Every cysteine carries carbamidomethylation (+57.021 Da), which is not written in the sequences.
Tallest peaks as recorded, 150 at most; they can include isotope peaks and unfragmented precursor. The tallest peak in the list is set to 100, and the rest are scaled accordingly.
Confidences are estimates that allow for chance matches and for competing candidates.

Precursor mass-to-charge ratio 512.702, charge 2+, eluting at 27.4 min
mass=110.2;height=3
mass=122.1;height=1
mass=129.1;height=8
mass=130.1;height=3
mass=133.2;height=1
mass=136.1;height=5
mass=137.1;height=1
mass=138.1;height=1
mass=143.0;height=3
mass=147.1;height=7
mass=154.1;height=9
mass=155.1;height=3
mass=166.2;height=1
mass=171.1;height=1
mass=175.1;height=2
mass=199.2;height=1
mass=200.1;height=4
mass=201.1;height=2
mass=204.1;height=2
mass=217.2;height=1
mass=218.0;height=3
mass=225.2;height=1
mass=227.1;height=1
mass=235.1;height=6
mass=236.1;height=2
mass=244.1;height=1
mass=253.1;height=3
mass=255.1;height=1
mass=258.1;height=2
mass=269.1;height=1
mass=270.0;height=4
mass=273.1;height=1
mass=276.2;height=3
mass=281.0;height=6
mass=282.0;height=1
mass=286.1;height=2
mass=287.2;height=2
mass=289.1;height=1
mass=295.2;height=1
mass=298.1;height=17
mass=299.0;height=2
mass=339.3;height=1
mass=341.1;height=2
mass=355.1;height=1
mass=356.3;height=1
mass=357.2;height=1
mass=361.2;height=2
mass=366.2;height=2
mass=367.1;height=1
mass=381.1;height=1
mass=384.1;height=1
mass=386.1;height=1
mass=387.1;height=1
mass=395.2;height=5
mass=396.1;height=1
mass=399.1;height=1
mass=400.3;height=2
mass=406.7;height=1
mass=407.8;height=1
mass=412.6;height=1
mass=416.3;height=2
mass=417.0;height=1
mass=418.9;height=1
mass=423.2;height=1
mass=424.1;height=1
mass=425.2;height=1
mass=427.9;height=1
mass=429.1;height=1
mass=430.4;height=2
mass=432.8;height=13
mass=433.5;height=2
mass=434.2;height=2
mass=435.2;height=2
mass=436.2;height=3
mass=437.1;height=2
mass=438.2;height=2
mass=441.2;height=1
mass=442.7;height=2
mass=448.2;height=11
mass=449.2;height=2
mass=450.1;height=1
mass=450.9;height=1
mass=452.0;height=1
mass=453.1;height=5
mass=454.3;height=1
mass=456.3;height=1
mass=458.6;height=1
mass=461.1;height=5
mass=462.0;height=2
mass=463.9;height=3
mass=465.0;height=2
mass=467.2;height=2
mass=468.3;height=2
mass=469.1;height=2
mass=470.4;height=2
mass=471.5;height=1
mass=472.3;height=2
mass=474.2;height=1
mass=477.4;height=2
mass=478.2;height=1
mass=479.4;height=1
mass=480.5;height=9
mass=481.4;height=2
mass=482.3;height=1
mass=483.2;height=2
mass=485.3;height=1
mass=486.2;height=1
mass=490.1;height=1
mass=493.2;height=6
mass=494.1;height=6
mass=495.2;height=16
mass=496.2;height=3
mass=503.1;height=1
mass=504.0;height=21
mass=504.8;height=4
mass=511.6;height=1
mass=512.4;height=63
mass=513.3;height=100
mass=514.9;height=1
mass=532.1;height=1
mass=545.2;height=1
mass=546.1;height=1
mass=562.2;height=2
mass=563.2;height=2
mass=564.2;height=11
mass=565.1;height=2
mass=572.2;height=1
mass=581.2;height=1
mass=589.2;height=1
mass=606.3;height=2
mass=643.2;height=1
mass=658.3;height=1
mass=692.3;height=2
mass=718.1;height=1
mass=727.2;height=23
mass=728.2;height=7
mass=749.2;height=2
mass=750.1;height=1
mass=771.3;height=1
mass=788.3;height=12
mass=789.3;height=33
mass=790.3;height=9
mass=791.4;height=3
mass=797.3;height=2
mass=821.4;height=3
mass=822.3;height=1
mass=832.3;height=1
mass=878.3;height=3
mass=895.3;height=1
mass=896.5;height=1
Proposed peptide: CHYAGCEK
Match confidence: 0.99
Alternative assignments: n/a
Mods: only the fixed ones; Formula: C41H61N13O14S2; Intensity explained: 24%; Bond coverage: 7 of 7; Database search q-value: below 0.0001; Organism: Mus musculus; Measured neutral mass: 1023.389 Da; Order taken from the database: none
Fragment matches: y1-H2O (129.1), Imm-Y (136.1), y1 (147.1), a2 (270.0), y2 (276.2), b2 (298.1), y7^2 (432.8), y3 (436.2), b3 (461.1), b3 M+1 (462.0), y4 (493.2), precursor-H2O^2 (504.0), b4 (532.1), y5 (564.2), y5 M+1 (565.1), b5 (589.2), y6 (727.2), y6 M+1 (728.2), b6 (749.2), b6 M+1 (750.1), b7 (878.3)

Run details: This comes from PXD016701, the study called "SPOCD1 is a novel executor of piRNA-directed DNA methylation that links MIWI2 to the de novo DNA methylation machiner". Sample organism: Mus musculus. Experimental condition: material: foetal testis; time: embryonic day 16.5; genotype: Spocd1 HA-tagged (Spocd1HA/+); treatment: benzonase; extract: anti-HA immunoprecipitation. Digestion enzyme: trypsin. Acquisition: HCD on Orbitrap Fusion Lumos. Low-resolution MS/MS; allow 0.5 m/z on fragment masses.